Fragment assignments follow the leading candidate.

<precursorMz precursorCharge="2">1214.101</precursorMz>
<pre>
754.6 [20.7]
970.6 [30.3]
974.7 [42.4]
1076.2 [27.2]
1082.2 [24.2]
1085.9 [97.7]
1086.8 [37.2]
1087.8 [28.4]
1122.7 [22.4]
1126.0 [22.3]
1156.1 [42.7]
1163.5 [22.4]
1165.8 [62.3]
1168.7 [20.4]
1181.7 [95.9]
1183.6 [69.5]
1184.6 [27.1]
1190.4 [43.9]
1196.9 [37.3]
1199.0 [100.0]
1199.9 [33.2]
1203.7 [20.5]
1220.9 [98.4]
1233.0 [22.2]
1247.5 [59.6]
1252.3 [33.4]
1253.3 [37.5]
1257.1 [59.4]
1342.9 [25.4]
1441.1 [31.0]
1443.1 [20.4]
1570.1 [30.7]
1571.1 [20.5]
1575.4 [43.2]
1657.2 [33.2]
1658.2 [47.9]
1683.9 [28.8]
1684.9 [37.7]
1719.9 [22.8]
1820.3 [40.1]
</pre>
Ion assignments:
y9: 1085.9
y10 +I: 1199.0
y12 +EL: 1441.1
y13 +E: 1570.1
y14 +S: 1657.2
b12: 1342.9
b15 +DDF: 1719.9
b7-NH3: 754.6
y8 or b9-NH3: 970.6
y9 13C: 1086.8
y10 13C: 1199.9
y13 13C: 1571.1
Possible sequences:
#1 LSDVENLSEELIDDFVSAYLR: 0.90
Formula: C107H167N25O39 | Theoretical neutral mass: 2426.1853 Da | Matched intensity: 30%

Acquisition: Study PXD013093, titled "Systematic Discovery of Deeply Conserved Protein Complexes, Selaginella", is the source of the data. Sample: Selaginella moellendorffii. The sample: run type: fraction series; material: green tissue; extract: native protein extract, size exclusion chromatography; fraction: SEC fraction 04. Proteolytic enzyme: trypsin. These spectra were measured on Orbitrap Fusion Lumos. Expect fragment mass errors of up to 0.5 m/z.